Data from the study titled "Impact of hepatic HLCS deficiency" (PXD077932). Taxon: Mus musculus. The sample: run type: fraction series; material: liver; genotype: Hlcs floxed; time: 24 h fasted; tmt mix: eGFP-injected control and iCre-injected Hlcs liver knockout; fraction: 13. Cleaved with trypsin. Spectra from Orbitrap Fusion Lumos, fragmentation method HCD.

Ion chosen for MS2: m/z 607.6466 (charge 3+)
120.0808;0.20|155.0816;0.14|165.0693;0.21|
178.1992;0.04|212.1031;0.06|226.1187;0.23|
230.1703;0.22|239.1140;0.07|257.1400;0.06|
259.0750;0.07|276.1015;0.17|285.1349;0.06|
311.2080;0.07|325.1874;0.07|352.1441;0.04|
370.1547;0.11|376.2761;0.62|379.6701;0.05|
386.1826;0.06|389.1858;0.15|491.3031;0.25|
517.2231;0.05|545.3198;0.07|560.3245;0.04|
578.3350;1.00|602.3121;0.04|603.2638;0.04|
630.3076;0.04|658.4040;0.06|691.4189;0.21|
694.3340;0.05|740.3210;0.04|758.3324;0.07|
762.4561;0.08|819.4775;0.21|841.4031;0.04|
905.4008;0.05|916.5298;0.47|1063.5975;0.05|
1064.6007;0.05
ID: M[Oxidation]QIMTHFPGAISDK[TMT6plex]
Estimated confidence: confident
Modifications: oxidation on M1 and a TMT 6/10/11-plex tag on K14 | Molecular formula: C77[13C]4H130N19[15N]O23S2 | Calculated monoisotopic mass: 1819.9164 Da | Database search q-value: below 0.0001 | From protein: D-beta-hydroxybutyrate dehydrogenase, mitochondrial (Bdh1, Q80XN0) | Observed mass: 1819.918 Da | Residues whose order the peaks leave open: M1-Q2, M4-H6
Peak identities: 376.2761 = y1 +K[TMT6plex], 491.3031 = y2 +D, 578.3350 = y3 +S, 691.4189 = y4 +I, 762.4561 = y5 +A, 819.4775 = y6 +G, 916.5298 = y7 +P, 1063.5975 = y8 +F, 276.1015 = b2 +M[Oxidation]Q, 389.1858 = b3 +I, 758.3324 = b6 +MTH, 379.6701 = b6 2+, 905.4008 = b7 +F, 560.3245 = y3-H2O, 212.1031 = b2-CH4SO, 259.0750 = b2-NH3, 325.1874 = b3-CH4SO, 603.2638 = b5-H2O, 694.3340 = b6-CH4SO, 740.3210 = b6-H2O, 841.4031 = b7-CH4SO, 155.0816 = int PG, 226.1187 = int PGA, 239.1140 = int TH, 257.1400 = int HF-CO, 285.1349 = int HF, 352.1441 = int MTH-H2O, 370.1547 = int MTH, 386.1826 = int THF, 517.2231 = int MTHF, 120.0808 = imm(F), 230.1703 = cleaved tag, 1064.6007 = y8 13C